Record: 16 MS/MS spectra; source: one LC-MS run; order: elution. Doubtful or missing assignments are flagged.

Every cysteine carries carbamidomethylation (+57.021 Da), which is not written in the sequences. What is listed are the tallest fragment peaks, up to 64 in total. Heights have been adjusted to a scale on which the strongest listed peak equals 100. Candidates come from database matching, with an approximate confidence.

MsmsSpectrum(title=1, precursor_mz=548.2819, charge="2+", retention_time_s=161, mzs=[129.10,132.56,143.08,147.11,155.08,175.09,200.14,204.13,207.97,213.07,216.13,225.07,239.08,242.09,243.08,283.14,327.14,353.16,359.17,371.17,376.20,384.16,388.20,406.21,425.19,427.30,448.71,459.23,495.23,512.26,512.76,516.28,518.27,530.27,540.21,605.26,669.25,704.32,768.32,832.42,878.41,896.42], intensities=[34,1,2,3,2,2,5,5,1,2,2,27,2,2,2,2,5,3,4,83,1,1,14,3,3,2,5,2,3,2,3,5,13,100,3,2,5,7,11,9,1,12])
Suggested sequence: AKKVEDM(ox)MK
How sure: weak
Lower-ranked matches: AKKVEDMM(ox)K [weak]
Ions assigned, assuming the first: 129.10: y1-H2O; 147.11: y1; 200.14: b2; 425.19: y3; 427.30: b4; 448.71: y7^2; 512.76: y8^2; 516.28: precursor-CH4SO^2; 540.21: y4; 605.26: y5-CH4SO; 669.25: y5; 704.32: y6-CH4SO; 768.32: y6; 832.42: y7-CH4SO; 878.41: y7-H2O; 896.42: y7

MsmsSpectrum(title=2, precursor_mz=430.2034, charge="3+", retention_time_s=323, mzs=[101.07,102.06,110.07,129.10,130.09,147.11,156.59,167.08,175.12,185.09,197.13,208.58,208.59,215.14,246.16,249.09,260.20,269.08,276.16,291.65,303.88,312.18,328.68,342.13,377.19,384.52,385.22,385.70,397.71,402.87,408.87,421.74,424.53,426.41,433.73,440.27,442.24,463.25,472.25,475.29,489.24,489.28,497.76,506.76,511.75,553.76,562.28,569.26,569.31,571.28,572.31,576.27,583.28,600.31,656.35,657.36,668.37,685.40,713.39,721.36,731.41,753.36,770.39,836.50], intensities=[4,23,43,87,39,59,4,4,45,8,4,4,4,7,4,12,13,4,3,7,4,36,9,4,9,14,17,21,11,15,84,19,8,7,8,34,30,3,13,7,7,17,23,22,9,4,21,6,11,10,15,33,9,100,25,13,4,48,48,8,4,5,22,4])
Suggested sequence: M(ox)EELNSEKHR
How sure: very strong
Lower-ranked matches: none
Ions assigned: 102.06: E immonium; 110.07: H immonium; 156.59: y2^2; 175.12: y1; 249.09: a2; 276.16: y4-H2O^2; 312.18: y2; 328.68: y5^2; 342.13: b3-CH4SO; 377.19: y6-NH3^2; 385.70: y6^2; 408.87: precursor-CH4SO^3; 424.53: precursor-NH3^3; 433.73: y7-NH3^2; 440.27: y3; 442.24: y7^2; 497.76: y8-H2O^2; 506.76: y8^2; 562.28: y9-H2O^2; 569.26: b5-CH4SO; 569.31: y4; 571.28: y9^2; 656.35: y5; 753.36: y6-NH3; 770.39: y6
Probably mixed in: RVESQLK/2 at m/z 430.25, with 147.11: y1; 260.20: y2; 385.22: b3; 472.25: b4; 475.29: y4; 600.31: b5; 713.39: b6

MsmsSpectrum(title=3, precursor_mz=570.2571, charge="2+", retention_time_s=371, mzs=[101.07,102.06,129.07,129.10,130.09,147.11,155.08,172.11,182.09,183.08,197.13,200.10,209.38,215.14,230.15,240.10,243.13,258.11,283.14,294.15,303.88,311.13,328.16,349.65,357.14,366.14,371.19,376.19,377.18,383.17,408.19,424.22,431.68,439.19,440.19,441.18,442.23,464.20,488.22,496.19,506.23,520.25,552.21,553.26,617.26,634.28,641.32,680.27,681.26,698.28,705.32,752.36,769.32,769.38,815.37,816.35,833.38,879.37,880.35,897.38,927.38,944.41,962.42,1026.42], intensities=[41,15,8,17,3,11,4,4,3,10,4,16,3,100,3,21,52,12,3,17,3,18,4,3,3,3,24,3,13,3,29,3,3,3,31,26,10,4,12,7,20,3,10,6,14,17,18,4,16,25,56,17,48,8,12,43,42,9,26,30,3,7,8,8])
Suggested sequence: LEQAQEM(ox)M(ox)K
How sure: very strong
Lower-ranked matches: none
Ions assigned: 101.07: Q immonium; 102.06: E immonium; 129.10: y1-H2O; 130.09: y1-NH3; 147.11: y1; 172.11: int QA-CO; 200.10: int QA; 215.14: a2; 230.15: y2-CH4SO; 240.10: int EQ-H2O; 243.13: b2; 258.11: int EQ; 294.15: y2; 328.16: int QAQ; 349.65: y5^2; 371.19: b3; 377.18: y3-CH4SO; 424.22: b4-H2O; 440.19: y7-H2O^2; 441.18: y3; 442.23: b4; 506.23: y4-CH4SO; 552.21: y4-H2O; 553.26: b5-NH3; 634.28: y5-CH4SO; 680.27: y5-H2O; 681.26: y5-NH3; 698.28: y5; 705.32: y6-CH4SO; 769.32: y6; 833.38: y7-CH4SO; 879.37: y7-H2O; 880.35: y7-NH3; 897.38: y7; 962.42: y8-CH4SO; 1026.42: y8

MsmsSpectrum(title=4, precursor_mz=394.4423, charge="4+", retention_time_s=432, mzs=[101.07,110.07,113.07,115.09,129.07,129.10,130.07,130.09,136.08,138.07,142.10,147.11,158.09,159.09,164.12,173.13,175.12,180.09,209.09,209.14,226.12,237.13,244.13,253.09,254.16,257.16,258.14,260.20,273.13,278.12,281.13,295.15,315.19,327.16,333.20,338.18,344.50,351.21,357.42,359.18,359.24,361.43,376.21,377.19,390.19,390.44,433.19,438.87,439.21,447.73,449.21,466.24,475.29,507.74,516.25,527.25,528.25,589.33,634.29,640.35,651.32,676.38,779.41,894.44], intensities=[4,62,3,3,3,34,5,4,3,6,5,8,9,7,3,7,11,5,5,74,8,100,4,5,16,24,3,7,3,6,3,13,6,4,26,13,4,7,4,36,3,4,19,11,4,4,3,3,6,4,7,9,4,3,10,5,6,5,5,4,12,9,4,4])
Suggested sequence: DKNWHDKGQQYR
How sure: very strong
Lower-ranked matches: none
Ions assigned: 101.07: Q immonium; 110.07: H immonium; 136.08: Y immonium; 158.09: y1-NH3; 159.09: W immonium; 175.12: y1; 226.12: b2-H2O; 244.13: b2; 338.18: y2; 344.50: y8^3; 390.19: precursor-NH3^4; 390.44: precursor-NH3^4 M+1; 439.21: y7-NH3^2; 447.73: y7^2; 449.21: y3-NH3; 466.24: y3; 507.74: y8-NH3^2; 516.25: y8^2; 634.29: y5-NH3; 651.32: y5; 779.41: y6; 894.44: y7

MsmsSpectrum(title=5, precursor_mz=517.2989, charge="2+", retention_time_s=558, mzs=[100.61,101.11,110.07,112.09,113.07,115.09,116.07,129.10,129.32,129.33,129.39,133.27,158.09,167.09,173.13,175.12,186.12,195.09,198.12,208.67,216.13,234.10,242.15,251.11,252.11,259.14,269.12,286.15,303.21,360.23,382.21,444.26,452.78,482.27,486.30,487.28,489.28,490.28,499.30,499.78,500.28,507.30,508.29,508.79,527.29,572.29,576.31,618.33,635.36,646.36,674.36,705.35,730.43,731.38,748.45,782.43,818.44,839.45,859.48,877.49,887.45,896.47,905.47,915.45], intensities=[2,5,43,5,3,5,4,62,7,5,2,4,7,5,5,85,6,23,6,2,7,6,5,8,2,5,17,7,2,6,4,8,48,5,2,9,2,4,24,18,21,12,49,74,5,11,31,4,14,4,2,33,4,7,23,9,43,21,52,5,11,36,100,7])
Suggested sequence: ERIQFGKR
How sure: very strong
Lower-ranked matches: none
Ions assigned: 101.11: K immonium; 112.09: R-NH3 immonium; 158.09: y1-NH3; 175.12: y1; 186.12: int GK; 242.15: int IQ; 269.12: b2-NH3; 286.15: b2; 303.21: y2; 360.23: y3; 382.21: b3-NH3; 444.26: y7-NH3^2; 452.78: y7^2; 490.28: y4-NH3; 499.30: a4; 507.30: y4; 508.29: precursor-H2O^2; 508.79: precursor-NH3^2; 527.29: b4; 618.33: y5-NH3; 635.36: y5; 646.36: a5; 674.36: b5; 731.38: b6; 748.45: y6; 859.48: b7
Probably mixed in: HGGPLPYHR/2 at m/z 517.27, with 195.09: b2; 252.11: b3; 572.29: y4; 782.43: y6; 839.45: y7; 896.47: y8

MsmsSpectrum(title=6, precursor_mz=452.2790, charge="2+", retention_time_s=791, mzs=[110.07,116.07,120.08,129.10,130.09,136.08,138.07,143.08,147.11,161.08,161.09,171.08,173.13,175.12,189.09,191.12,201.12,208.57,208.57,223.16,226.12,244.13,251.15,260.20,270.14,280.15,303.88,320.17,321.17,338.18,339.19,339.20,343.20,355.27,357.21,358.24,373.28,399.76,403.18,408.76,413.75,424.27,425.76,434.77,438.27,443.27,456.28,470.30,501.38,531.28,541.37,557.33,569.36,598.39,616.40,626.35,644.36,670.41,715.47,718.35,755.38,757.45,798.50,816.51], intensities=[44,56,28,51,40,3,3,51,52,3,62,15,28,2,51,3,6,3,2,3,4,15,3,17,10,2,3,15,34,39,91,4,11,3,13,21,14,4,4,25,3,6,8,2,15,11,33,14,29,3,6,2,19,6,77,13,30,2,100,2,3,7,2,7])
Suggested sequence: STVDKLIK
How sure: very strong
Lower-ranked matches: none
Ions assigned: 129.10: y1-H2O; 130.09: y1-NH3; 147.11: y1; 161.09: a2; 171.08: b2-H2O; 173.13: int TV-CO; 189.09: b2; 201.12: int TV; 244.13: int DK; 260.20: y2; 270.14: b3-H2O; 343.20: int VDK; 355.27: y3-H2O; 357.21: int DKL; 358.24: y6^2; 373.28: y3; 399.76: y7-H2O^2; 403.18: b4; 408.76: y7^2; 443.27: precursor-H2O^2; 456.28: int VDKL; 470.30: int DKLI; 501.38: y4; 531.28: b5; 598.39: y5-H2O; 616.40: y5; 626.35: b6-H2O; 644.36: b6; 715.47: y6; 757.45: b7; 816.51: y7

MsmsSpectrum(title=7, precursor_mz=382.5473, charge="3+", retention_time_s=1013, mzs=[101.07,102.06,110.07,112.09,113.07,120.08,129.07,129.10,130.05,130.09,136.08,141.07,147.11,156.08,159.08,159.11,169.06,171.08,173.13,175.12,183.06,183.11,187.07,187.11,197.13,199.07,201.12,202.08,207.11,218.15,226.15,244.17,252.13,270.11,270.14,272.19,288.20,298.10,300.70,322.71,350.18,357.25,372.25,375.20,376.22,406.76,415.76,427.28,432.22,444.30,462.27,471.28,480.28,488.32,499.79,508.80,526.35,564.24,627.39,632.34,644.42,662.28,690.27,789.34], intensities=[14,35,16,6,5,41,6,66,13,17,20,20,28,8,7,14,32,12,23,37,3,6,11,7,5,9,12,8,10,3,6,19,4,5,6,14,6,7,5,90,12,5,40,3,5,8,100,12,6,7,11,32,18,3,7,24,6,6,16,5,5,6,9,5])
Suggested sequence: EGESVTVLRR
How sure: very strong
Lower-ranked matches: none
Ions assigned: 102.06: a1; 112.09: R-NH3 immonium; 159.08: a2; 159.11: int SV-CO; 169.06: b2-H2O; 173.13: int VT-CO; 175.12: y1; 183.11: int VT-H2O; 187.07: b2; 187.11: int SV; 201.12: int VT; 272.19: y4^2; 298.10: b3-H2O; 322.71: y5^2; 372.25: y6^2; 406.76: y7-H2O^2; 415.76: y7^2; 427.28: y3-NH3; 444.30: y3; 471.28: y8-H2O^2; 480.28: y8^2; 499.79: y9-H2O^2; 508.80: y9^2; 526.35: y4-NH3; 627.39: y5-NH3; 644.42: y5

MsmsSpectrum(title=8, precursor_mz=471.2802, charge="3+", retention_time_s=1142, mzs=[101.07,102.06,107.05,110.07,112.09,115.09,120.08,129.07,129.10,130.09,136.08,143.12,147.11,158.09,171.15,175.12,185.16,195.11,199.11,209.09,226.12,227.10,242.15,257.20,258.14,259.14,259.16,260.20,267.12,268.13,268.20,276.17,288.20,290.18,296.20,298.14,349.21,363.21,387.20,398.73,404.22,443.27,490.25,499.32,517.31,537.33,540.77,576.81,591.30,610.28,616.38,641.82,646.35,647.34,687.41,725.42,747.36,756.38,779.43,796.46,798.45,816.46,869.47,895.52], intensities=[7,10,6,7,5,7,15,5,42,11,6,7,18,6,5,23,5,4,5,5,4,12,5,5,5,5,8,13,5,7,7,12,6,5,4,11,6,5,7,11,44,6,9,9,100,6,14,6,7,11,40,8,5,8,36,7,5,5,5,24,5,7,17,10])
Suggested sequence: KKIEPEAVLQTR
How sure: very strong
Lower-ranked matches: none
Ions assigned: 101.07: Q immonium; 102.06: E immonium; 112.09: R-NH3 immonium; 129.10: b2^2; 158.09: y1-NH3; 175.12: y1; 199.11: int EP-CO; 209.09: int EP-H2O; 227.10: int EP; 242.15: int LQ; 257.20: b2; 259.14: y2-NH3; 259.16: y4^2; 276.17: y2; 290.18: b5-NH3^2; 298.14: int PEA; 363.21: b6^2; 387.20: y3-NH3; 398.73: b7^2; 404.22: y3; 499.32: b4; 517.31: y4; 616.38: y5; 687.41: y6; 725.42: b6; 779.43: b7-NH3; 796.46: b7; 798.45: y7-H2O; 816.46: y7; 895.52: b8

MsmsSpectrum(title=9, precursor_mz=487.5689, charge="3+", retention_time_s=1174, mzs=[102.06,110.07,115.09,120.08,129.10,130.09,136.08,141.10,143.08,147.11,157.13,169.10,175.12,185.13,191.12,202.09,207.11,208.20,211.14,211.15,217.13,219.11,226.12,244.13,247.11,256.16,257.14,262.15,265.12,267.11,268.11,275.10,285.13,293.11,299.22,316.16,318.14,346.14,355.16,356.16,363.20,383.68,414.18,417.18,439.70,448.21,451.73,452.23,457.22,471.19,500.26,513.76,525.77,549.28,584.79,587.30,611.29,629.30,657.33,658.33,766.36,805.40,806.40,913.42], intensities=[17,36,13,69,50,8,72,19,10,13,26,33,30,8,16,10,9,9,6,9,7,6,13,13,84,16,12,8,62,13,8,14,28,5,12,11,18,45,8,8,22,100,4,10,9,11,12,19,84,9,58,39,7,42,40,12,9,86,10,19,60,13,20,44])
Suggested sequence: EYAAIFHEHTSR
How sure: very strong
Lower-ranked matches: none
Ions assigned: 102.06: a1; 110.07: H immonium; 115.09: int AA-CO; 120.08: F immonium; 136.08: Y immonium; 143.08: int AA; 157.13: int AI-CO; 175.12: y1; 185.13: int AI; 256.16: int AAI; 257.14: int FH-CO; 262.15: y2; 265.12: a2; 267.11: int HE; 275.10: b2-H2O; 285.13: int FH; 293.11: b2; 346.14: b3-H2O; 363.20: y3; 383.68: y6^2; 414.18: int FHE; 417.18: b4-H2O; 448.21: y7-H2O^2; 457.22: y7^2; 500.26: y4; 513.76: y8^2; 549.28: y9^2; 584.79: y10^2; 611.29: y5-H2O; 629.30: y5; 657.33: y11-H2O^2; 766.36: y6; 913.42: y7

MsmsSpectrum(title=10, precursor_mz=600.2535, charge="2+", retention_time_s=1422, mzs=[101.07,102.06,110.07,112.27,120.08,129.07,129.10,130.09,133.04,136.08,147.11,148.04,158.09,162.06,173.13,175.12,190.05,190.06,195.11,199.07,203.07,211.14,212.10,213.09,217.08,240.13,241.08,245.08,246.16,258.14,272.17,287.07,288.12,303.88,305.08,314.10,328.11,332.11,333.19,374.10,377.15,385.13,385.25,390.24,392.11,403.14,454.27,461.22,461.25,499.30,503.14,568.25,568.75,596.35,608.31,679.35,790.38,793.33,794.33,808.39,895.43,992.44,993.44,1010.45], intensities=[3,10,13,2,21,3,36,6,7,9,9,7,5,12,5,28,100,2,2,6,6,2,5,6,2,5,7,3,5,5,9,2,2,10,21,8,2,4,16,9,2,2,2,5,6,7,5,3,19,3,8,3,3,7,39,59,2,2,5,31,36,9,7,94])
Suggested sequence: (ac)-M(ox)DSEAFQSAR
How sure: very strong
Lower-ranked matches: none
Ions assigned: 101.07: Q immonium; 102.06: E immonium; 120.08: F immonium; 158.09: y1-NH3; 162.06: a1; 175.12: y1; 190.05: b1; 199.07: int SE-H2O; 203.07: int DS; 217.08: int SE; 241.08: b2-CH4SO; 246.16: y2; 287.07: b2-H2O; 288.12: int SEA; 305.08: b2; 314.10: int DSE-H2O; 328.11: b3-CH4SO; 332.11: int DSE; 333.19: y3; 374.10: b3-H2O; 392.11: b3; 403.14: int DSEA; 461.25: y4; 503.14: b4-H2O; 568.25: precursor-CH4SO^2; 568.75: precursor-CH4SO^2 M+1; 608.31: y5; 679.35: y6; 790.38: y7-H2O; 808.39: y7; 895.43: y8; 992.44: y9-H2O; 1010.45: y9

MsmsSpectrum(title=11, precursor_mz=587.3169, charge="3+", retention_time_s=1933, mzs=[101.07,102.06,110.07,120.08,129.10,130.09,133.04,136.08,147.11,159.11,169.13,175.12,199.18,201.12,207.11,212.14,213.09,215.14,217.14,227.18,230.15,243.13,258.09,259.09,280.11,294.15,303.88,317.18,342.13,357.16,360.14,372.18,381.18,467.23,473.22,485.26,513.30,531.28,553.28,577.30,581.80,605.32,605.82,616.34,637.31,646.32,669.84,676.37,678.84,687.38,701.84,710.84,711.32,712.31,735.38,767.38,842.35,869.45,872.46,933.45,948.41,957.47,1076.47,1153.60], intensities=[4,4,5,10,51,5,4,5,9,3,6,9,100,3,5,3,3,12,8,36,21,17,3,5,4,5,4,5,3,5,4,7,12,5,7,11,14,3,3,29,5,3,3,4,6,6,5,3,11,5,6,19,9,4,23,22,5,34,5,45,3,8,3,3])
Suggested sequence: LIIEETKPCVPVSM(ox)K
How sure: very strong
Lower-ranked matches: none
Ions assigned: 102.06: E immonium; 129.10: y1-H2O; 130.09: y1-NH3; 133.04: C(cam) immonium; 147.11: y1; 199.18: a2; 215.14: int IE-CO; 227.18: b2; 230.15: y2-CH4SO; 243.13: int IE; 258.09: int PC; 259.09: int EE; 294.15: y2; 317.18: y3-CH4SO; 342.13: int EET-H2O; 357.16: int PCV; 360.14: int EET; 372.18: int IEE; 381.18: y3; 467.23: y8^2; 473.22: int IEET; 485.26: int IIEE; 513.30: y5-CH4SO; 531.28: y9^2; 553.28: int PCVPV; 577.30: y5; 581.80: y10^2; 637.31: y11-H2O^2; 646.32: y11^2; 676.37: y6; 678.84: y12-CH4SO^2; 701.84: y12-H2O^2; 710.84: y12^2; 735.38: y13-CH4SO^2; 767.38: y13^2; 869.45: y8-CH4SO; 933.45: y8

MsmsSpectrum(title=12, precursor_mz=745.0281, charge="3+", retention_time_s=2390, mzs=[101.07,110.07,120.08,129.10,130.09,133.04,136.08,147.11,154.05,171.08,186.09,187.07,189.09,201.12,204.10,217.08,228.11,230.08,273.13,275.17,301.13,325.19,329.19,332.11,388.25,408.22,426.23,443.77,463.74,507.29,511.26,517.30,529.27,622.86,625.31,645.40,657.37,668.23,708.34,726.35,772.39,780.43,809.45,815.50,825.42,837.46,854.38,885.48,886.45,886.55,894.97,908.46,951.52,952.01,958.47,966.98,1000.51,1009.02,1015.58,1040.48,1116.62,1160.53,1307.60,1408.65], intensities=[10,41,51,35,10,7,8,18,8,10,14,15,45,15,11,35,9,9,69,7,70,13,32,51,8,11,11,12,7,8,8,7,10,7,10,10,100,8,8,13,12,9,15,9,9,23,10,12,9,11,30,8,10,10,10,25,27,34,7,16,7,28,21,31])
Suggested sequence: HYPLNTVTFCDLDPQERK
How sure: very strong
Lower-ranked matches: none
Ions assigned: 101.07: Q immonium; 110.07: H immonium; 120.08: F immonium; 129.10: y1-H2O; 130.09: y1-NH3; 133.04: C(cam) immonium; 136.08: Y immonium; 147.11: y1; 201.12: int TV; 273.13: a2; 301.13: b2; 325.19: int PLN; 329.19: y5^2; 426.23: int PLNT; 463.74: b8^2; 511.26: b4; 625.31: b5; 657.37: y5; 708.34: b6-H2O; 726.35: b6; 772.39: y6; 825.42: b7; 885.48: y7; 908.46: b8-H2O; 966.98: y16^2; 1000.51: y8; 1160.53: y9; 1307.60: y10; 1408.65: y11
Probably mixed in: SEDLDNSIDKTEAGIKELQK/3 at m/z 745.04, with 217.08: b2; 275.17: y2; 332.11: b3; 388.25: y3; 517.30: y4; 645.40: y5; 815.50: y7; 1015.58: y9; 1116.62: y10

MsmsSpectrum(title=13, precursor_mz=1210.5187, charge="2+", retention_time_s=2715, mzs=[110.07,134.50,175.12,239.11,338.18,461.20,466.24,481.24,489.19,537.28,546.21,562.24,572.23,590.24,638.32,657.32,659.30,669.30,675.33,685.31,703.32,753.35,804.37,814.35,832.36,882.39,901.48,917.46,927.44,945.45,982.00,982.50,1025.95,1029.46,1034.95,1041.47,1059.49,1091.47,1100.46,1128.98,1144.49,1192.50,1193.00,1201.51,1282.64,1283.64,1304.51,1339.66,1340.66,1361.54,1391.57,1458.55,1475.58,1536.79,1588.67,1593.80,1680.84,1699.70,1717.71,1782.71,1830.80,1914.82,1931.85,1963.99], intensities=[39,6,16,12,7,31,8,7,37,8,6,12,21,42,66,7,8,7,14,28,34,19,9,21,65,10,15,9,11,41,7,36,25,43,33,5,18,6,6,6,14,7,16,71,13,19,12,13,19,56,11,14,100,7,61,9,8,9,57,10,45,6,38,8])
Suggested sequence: YGMHTLEINGCDFEDTAQYR
How sure: very strong
Lower-ranked matches: none
Ions assigned: 110.07: H immonium; 175.12: y1; 239.11: int HT; 338.18: y2; 461.20: a4; 466.24: y3; 481.24: int HTLE; 489.19: b4; 537.28: y4; 562.24: a5; 572.23: b5-H2O; 590.24: b5; 638.32: y5; 675.33: a6; 685.31: b6-H2O; 703.32: b6; 753.35: y6; 804.37: a7; 814.35: b7-H2O; 832.36: b7; 882.39: y7; 917.46: a8; 927.44: b8-H2O; 945.45: b8; 1025.95: y17-H2O^2; 1029.46: y8; 1034.95: y17^2; 1041.47: b9-H2O; 1059.49: b9; 1091.47: y18-H2O^2; 1100.46: y18^2; 1128.98: y19^2; 1144.49: y9; 1201.51: precursor-H2O^2; 1304.51: y10; 1361.54: y11; 1391.57: b12; 1458.55: y12-NH3; 1475.58: y12; 1588.67: y13; 1699.70: y14-H2O; 1717.71: y14; 1782.71: b15; 1830.80: y15; 1914.82: y16-NH3; 1931.85: y16

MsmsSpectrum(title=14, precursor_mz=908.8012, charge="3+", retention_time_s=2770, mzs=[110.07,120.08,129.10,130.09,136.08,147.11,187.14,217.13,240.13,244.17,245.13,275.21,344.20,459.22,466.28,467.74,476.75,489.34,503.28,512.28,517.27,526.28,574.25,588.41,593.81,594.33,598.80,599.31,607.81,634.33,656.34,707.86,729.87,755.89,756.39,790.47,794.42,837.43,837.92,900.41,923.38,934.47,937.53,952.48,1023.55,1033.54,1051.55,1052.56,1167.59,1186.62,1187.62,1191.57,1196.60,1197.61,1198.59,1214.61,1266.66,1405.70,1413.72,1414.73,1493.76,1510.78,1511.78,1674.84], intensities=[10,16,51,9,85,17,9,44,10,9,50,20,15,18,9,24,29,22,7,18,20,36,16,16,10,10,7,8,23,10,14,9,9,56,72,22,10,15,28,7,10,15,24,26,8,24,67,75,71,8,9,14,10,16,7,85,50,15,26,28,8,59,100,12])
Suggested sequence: SKLHQAEGTVYPFVDDFSDVTIKK
How sure: very strong
Lower-ranked matches: none
Ions assigned: 110.07: H immonium; 120.08: F immonium; 129.10: y1-H2O; 130.09: y1-NH3; 136.08: Y immonium; 147.11: y1; 217.13: int PF-CO; 245.13: int PF; 275.21: y2; 344.20: int PFV; 459.22: int PFVD; 466.28: b4; 467.74: b9-H2O^2; 476.75: b9^2; 489.34: y4; 517.27: b10-H2O^2; 526.28: b10^2; 574.25: int PFVDD; 588.41: y5; 594.33: b5; 598.80: b11-H2O^2; 599.31: b11-H2O^2 M+1; 607.81: b11^2; 656.34: b12^2; 729.87: b13^2; 755.89: y13^2; 756.39: y13^2 M+1; 790.47: y7; 794.42: b7; 837.43: y14^2; 837.92: y14^2 M+1; 934.47: b9-H2O; 937.53: y8; 952.48: b9; 1023.55: a10; 1033.54: b10-H2O; 1051.55: b10; 1052.56: y9; 1167.59: y10; 1186.62: a11; 1187.62: a11 M+1; 1196.60: b11-H2O; 1198.59: y21^2; 1214.61: b11; 1266.66: y11; 1413.72: y12; 1414.73: y12 M+1; 1493.76: y13-NH3; 1510.78: y13; 1511.78: y13 M+1

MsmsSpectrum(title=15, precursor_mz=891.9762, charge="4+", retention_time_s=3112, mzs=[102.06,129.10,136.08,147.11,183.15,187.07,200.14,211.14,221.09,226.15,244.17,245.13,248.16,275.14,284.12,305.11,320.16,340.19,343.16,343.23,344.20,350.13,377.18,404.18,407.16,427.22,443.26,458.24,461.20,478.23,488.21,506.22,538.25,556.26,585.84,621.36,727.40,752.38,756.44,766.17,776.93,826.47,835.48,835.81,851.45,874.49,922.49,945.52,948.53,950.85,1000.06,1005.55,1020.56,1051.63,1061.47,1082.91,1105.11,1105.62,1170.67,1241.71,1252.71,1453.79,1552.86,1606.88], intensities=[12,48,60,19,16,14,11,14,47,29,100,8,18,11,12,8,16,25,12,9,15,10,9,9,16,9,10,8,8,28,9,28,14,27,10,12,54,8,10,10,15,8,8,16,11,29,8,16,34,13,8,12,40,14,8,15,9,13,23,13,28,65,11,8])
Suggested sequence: YGVGEPLESEPVVAKNPFVVPDAPKAPEVTTVTK
How sure: very strong
Lower-ranked matches: none
Ions assigned: 102.06: E immonium; 129.10: y1-H2O; 136.08: Y immonium; 147.11: y1; 183.15: int PL-CO; 187.07: int GE; 200.14: int AK; 211.14: int PL; 221.09: b2; 226.15: int PK; 245.13: int PF; 248.16: y2; 284.12: int GEP; 320.16: b3; 340.19: int EPL; 343.16: int GVGE; 344.20: int PFV; 377.18: b4; 427.22: int PLES; 443.26: int PFVV; 458.24: int NPFV; 478.23: a5; 488.21: b5-H2O; 506.22: b5; 556.26: int PLESE; 585.84: y11^2; 621.36: y12^2; 727.40: y14^2; 776.93: y15^2; 826.47: y16^2; 835.48: y24^3; 835.81: y24^3 M+1; 874.49: y8; 945.52: y9; 948.53: y18^2; 1005.55: y19^2; 1020.56: y29^3; 1061.47: b10; 1105.11: y21^2; 1105.62: y21^2 M+1; 1170.67: y11; 1241.71: y12; 1252.71: y24^2; 1453.79: y14; 1552.86: y15

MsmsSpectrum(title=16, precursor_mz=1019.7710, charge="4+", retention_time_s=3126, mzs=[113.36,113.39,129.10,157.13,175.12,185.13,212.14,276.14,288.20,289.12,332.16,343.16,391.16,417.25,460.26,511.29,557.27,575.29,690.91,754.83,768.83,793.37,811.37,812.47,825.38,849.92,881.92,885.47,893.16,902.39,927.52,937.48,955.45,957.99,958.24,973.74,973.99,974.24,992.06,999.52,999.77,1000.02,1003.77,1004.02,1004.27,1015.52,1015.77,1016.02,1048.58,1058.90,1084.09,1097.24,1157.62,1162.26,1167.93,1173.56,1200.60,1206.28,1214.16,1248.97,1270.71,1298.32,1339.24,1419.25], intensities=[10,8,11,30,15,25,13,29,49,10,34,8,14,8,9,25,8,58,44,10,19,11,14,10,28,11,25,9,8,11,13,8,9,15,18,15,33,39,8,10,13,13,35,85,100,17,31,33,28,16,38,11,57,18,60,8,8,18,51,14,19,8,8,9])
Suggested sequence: AIM(ox)KDPDDHTVCHLLFANQTEKDILLRPELEELR
How sure: very strong
Lower-ranked matches: none
Ions assigned: 157.13: a2; 175.12: y1; 185.13: b2; 276.14: int M(ox)K; 288.20: y2; 332.16: b3; 391.16: int M(ox)KD; 417.25: y3; 460.26: b4; 511.29: b5-CH4SO; 557.27: b5-H2O; 575.29: b5; 690.91: y11^2; 768.83: b13^2; 812.47: y13^2; 825.38: b14^2; 881.92: b15^2; 885.47: y7; 893.16: y22^3; 902.39: b8; 927.52: y15^2; 955.45: b16^2; 973.74: y32^4; 973.99: y32^4 M+1; 974.24: y32^4 M+2; 1003.77: precursor-CH4SO^4; 1004.02: precursor-CH4SO^4 M+1; 1004.27: precursor-CH4SO^4 M+2; 1015.52: precursor-NH3^4; 1015.77: precursor-NH3^4 M+1; 1016.02: precursor-NH3^4 M+2; 1048.58: y17^2; 1058.90: y26^3; 1084.09: y18^2; 1097.24: y27^3; 1157.62: y19^2; 1167.93: y29^3; 1206.28: y30^3; 1214.16: y20^2; 1248.97: y31^3; 1270.71: y21^2; 1339.24: y22^2; 1419.25: y23^2

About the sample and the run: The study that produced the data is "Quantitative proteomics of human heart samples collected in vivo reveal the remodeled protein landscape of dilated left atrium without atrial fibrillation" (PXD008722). Sampled organism(s): Homo sapiens. Deep label-free proteomics of cardiac biopsies taken during mitral valve surgery from patients with mitral valve regurgitation and dilated left atrium but no atrial fibrillation, comparing right atrium, left atrium and left ventricle. These runs cover only right atrial biopsies from three individuals, each pre-fractionated into 12 high-pH fractions. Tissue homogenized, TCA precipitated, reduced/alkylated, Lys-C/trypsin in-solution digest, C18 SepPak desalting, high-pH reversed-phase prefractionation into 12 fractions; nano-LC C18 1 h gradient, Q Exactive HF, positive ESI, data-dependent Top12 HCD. The sample: material: right atrium biopsy; clinical group: mitral valve regurgitation; fraction: 8. Protein cleavage by trypsin. Peptides were fragmented with HCD.